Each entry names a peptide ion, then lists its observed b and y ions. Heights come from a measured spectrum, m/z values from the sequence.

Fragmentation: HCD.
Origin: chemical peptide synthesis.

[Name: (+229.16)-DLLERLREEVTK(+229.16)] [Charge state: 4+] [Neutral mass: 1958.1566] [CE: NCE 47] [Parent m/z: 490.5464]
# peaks
345.197 100 <b1>
477.323 82 <y2>
376.276 74 <y1>
458.281 71 <b2>
571.365 25 <b3>
576.392 13 <y3>
700.408 12 <b4>
428.758 10 <b5++>
538.996 10 <y11+++>
552.335 10 <y7++>
375.903 8 <b7+++>
692.393 8 <b9++>
418.917 6 <b8+++>
485.300 5 <b6++>
705.434 5 <y4>
834.477 5 <y5>
461.931 4 <b9+++>
501.302 4 <y10+++>

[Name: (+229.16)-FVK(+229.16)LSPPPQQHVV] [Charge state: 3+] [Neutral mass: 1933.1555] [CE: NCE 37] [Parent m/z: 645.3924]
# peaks
517.344 100 <b5++>
790.982 57 <b10++>
726.953 56 <b9++>
1033.681 24 <b5>
473.828 17 <b4++>
565.871 12 <b6++>
354.214 11 <y3>
417.286 9 <b3++>
377.239 7 <b1>
614.397 7 <b7++>
804.436 4 <y7>
901.489 4 <y8>
946.649 4 <b4>
476.307 3 <b2>
833.565 3 <b3>
217.155 2 <y2>
482.272 2 <y4>
707.383 2 <y6>

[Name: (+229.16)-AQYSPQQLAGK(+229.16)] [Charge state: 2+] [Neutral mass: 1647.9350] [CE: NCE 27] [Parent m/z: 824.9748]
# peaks
679.361 100 <b4>
970.588 76 <y7>
433.297 64 <y2>
429.266 62 <b2>
592.329 62 <b3>
504.334 53 <y3>
301.207 49 <b1>
1057.620 33 <y8>
617.418 26 <y4>
376.276 20 <y1>
1220.684 19 <y9>
1145.615 18 <b8>
1032.531 17 <b7>
745.477 15 <y5>
1216.652 15 <b9>
1348.742 13 <y10>
904.473 11 <b6>
485.798 5 <y7++>
873.536 5 <y6>
1273.674 5 <b10>
529.314 4 <y8++>

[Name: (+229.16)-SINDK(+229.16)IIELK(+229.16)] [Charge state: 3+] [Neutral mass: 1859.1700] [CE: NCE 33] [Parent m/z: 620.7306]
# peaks
601.418 100 <y6++>
659.356 42 <b4>
565.353 33 <b6++>
621.895 23 <b7++>
686.416 23 <b8++>
508.811 17 <b5++>
618.402 17 <y3>
489.360 14 <y2>
731.486 14 <y4>
376.276 12 <y1>
742.958 8 <b9++>
317.202 7 <b1>
715.953 7 <y8++>
772.495 6 <y9++>
430.286 3 <b2>
544.329 3 <b3>

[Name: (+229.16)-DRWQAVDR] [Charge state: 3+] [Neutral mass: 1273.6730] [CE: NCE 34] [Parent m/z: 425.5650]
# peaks
550.788 100 <b7++>
175.119 82 <y1>
460.251 28 <y4>
251.153 15 <b2++>
443.740 15 <b5++>
389.214 14 <y3>
493.274 14 <b6++>
465.749 12 <y7++>
345.197 8 <b1>
290.146 7 <y2>
408.222 7 <b4++>
588.310 7 <y5>
774.389 6 <y6>
344.192 4 <b3++>
687.378 4 <b3>
501.298 2 <b2>

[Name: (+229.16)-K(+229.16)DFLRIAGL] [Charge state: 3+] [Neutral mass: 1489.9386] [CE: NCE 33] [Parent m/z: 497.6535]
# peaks
351.731 100 <b2++>
189.123 21 <y2>
789.498 18 <y7>
425.265 17 <b3++>
132.102 12 <y1>
481.807 10 <b4++>
294.218 9 <b1++>
260.160 4 <y3>
529.346 3 <y5>
642.430 3 <y6>
904.525 3 <y8>
373.245 2 <y4>
559.858 2 <b5++>
680.429 2 <b8++>
651.919 1 <b7++>

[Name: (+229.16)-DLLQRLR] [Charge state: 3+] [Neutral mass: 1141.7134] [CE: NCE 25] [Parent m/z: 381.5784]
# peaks
399.769 100 <y6++>
345.197 68 <b1>
458.281 56 <b2>
175.119 47 <y1>
428.266 33 <b5++>
571.365 14 <b3>
288.203 13 <y2>
484.808 11 <b6++>
286.685 5 <y4++>
343.227 5 <y5++>
572.363 5 <y4>
222.656 3 <y3++>
699.424 2 <b4>
444.304 1 <y3>

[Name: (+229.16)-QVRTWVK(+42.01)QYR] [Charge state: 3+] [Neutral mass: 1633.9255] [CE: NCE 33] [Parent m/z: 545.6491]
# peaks
649.383 100 <b8++>
636.346 80 <y4>
175.119 65 <y1>
585.353 57 <b7++>
735.415 51 <y5>
307.203 45 <b3++>
730.914 45 <b9++>
500.301 34 <b6++>
358.229 31 <b1>
466.241 26 <y3>
1022.542 22 <y7>
921.494 21 <y6>
639.359 19 <y9++>
457.297 15 <b2>
338.182 13 <y2>
357.727 12 <b4++>
318.677 10 <y4++>
450.766 10 <b5++>
999.594 9 <b6>
368.211 7 <y5++>
461.251 7 <y6++>

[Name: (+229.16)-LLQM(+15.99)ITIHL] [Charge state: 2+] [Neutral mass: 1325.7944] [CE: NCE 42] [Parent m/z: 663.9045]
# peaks
269.161 100 <y2>
584.397 78 <b3>
456.338 41 <b2>
343.254 35 <b1>
731.432 33 <b4>
945.564 13 <b6>
844.516 11 <b5>
382.245 5 <y3>
242.150 3 <y4++>
483.293 3 <y4>
1058.648 2 <b7>
596.377 1 <y5>

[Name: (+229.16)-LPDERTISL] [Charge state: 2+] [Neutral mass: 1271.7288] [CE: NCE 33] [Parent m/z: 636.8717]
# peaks
555.334 100 <b3>
718.409 87 <y6>
343.254 79 <b1>
930.489 41 <y8>
219.134 13 <y2>
420.742 12 <b5++>
571.324 12 <b8++>
589.367 9 <y5>
684.377 7 <b4>
471.266 6 <b6++>
527.808 6 <b7++>
132.102 2 <y1>
440.307 1 <b2>
465.748 1 <y8++>

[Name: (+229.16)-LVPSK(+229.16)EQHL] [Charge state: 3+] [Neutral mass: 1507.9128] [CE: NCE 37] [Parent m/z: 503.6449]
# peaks
620.887 100 <b7++>
556.858 80 <b6++>
442.323 42 <b2>
492.336 35 <b5++>
269.161 32 <y2>
343.254 26 <b1>
534.306 9 <y7++>
132.102 3 <y1>
689.416 3 <b8++>
1067.605 3 <y7>
583.840 2 <y8++>
626.407 2 <b4>
970.552 1 <y6>